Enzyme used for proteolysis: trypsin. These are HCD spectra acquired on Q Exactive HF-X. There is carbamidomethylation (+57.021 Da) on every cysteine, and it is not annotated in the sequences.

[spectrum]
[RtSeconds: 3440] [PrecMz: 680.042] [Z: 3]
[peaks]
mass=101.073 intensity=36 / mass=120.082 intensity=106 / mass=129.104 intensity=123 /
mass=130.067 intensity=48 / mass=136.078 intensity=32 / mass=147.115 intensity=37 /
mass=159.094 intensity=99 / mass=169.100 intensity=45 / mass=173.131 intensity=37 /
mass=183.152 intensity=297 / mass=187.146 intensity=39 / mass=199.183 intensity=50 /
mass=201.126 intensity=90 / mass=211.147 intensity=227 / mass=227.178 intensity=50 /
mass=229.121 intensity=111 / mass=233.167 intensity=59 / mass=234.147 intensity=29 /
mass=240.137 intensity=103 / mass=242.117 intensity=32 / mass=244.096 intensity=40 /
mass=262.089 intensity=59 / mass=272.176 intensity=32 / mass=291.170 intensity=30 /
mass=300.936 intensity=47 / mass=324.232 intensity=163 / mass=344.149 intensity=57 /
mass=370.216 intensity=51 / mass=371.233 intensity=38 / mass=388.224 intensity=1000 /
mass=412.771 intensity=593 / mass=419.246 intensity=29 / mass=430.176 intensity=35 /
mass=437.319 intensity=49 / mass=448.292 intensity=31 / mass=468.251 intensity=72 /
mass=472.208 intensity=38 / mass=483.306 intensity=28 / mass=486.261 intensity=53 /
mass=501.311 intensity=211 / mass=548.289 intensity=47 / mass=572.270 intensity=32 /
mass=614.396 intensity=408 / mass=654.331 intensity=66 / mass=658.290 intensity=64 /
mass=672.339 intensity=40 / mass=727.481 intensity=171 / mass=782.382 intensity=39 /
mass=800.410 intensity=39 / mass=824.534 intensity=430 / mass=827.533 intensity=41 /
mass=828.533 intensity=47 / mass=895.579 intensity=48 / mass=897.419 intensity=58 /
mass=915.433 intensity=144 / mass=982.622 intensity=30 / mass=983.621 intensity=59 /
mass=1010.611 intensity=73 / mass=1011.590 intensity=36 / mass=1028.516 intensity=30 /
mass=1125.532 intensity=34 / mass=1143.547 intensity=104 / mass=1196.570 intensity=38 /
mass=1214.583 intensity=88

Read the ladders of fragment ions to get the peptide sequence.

Precursor m/z = 680.042, charge = 3+, neutral mass = 2037.104 Da.

y series, C-terminal residue first, counted from water plus a proton (19.018):
y1 147.115: +128.097 = K
y2 234.147: +87.032 = S
y3 291.170: +57.023 = G
y4 388.224: +97.054 = P
y5 501.311: +113.087 = L/I
y6 614.396: +113.085 = L/I
y7 727.481: +113.085 = L/I
y8 824.534: +97.053 = P
y9 895.579: +71.045 = A
From the end of the y ladder to the whole peptide (MH+): 1142.53 = residues not identified by this step

Start at 1.007 (a proton) and follow the b series from the N-terminus:
b? 371.233: +370.226 = residues not identified by this step
b? 486.261: +115.028 = D
b? 672.339: +186.078 = W
b? 800.410: +128.071 = Q
b? 915.433: +115.023 = D
b? 1028.516: +113.083 = L/I
b? 1143.547: +115.031 = D
b? 1214.583: +71.036 = A

What the steps support is <gap 370.226>DWQDLDAPLLLPGSK; they leave the rest open. Each L may be isoleucine.

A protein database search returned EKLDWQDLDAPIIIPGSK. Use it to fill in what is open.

EKL accounts for the 370.226 gap (calc. 370.222).
The peptide's calculated mass is 2037.078 Da.

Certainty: 0.99
Identified fragments: immonium Q = 101.073, y1-H2O = 129.104, y1 = 147.115, immonium W = 159.094, internal-AP = 169.100, internal-PI-CO = 183.152, internal-II-CO = 199.183, internal-LD-CO = 201.126, internal-PI = 211.147, internal-II = 227.178, internal-LD = 229.121, y2 = 234.147, b2-H2O = 240.137, internal-PGS = 242.117, internal-QD = 244.096, y3 = 291.170, internal-PII = 324.232, internal-DLD = 344.149, y4-H2O = 370.216, b3 = 371.233, y4 = 388.224, y8^2+ = 412.771, internal-DWQ = 430.176, internal-PIII = 437.319, y9^2+ = 448.292, b4-H2O = 468.251, internal-QDLD = 472.208, b4 = 486.261, y5 = 501.311, y6 = 614.396, b5-H2O = 654.331, b5 = 672.339, y7 = 727.481, b6 = 800.410, y8 = 824.534, y9 = 895.579, b7-H2O = 897.419, b7 = 915.433, b8 = 1028.516, b9-H2O = 1125.532, b9 = 1143.547, b10-H2O = 1196.570, b10 = 1214.583